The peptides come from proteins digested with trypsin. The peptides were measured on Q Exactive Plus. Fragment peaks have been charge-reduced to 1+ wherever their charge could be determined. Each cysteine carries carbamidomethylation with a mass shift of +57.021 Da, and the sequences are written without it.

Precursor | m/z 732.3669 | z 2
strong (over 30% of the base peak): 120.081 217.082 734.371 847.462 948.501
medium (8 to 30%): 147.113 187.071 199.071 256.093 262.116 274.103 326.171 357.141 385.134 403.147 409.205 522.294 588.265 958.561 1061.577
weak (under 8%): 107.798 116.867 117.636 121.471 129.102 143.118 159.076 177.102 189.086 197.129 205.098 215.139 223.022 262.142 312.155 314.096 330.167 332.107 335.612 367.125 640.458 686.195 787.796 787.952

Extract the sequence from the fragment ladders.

From precursor m/z 732.3669 and charge 2+, the neutral mass comes to 1462.719 Da.

y series read C-terminus first; origin at water plus a proton (19.018):
y1 147.113: +128.095 = K
y2 262.142: +115.029 = D
y3 409.205: +147.063 = F
y4 522.294: +113.089 = L/I
y6 734.371: +212.077 = tentatively D + P, order unknown
y7 847.462: +113.091 = L/I
y8 948.501: +101.039 = T
y9 1061.577: +113.076 = L/I
Final y -> MH+: 402.15 = a gap, not read here

Series: b; read from: N-terminus; start: a proton (1.007):
b? 187.071: +186.064 = tentatively W, or A + D, or E + G, order unknown
b? 274.103: +87.032 = S
b? 403.147: +129.044 = E

From these steps alone: [gap 186.064]SELTL[gap 212.077]LFDK. Any L could be I.

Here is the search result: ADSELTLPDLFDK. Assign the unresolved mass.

186.064 = AD (calculated 186.064)
212.077 = PD (calculated 212.080)
The peptide's calculated mass is 1462.719 Da.

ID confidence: 0.99
Peak labels: 120.081 immonium F, 129.102 y1-H2O, 147.113 y1, 159.076 a2, 187.071 b2, 189.086 internal SE-CO, 197.129 internal LT-H2O, 199.071 internal SE-H2O, 215.139 internal LT, 217.082 internal SE, 256.093 b3-H2O, 262.142 y2, 274.103 b3, 312.155 internal SEL-H2O, 314.096 internal DSE-H2O, 326.171 internal LPD, 330.167 internal SEL, 332.107 internal DSE, 385.134 b4-H2O, 403.147 b4, 409.205 y3, 522.294 y4, 588.265 internal PDLFD, 734.371 y6, 847.462 y7, 948.501 y8, 1061.577 y9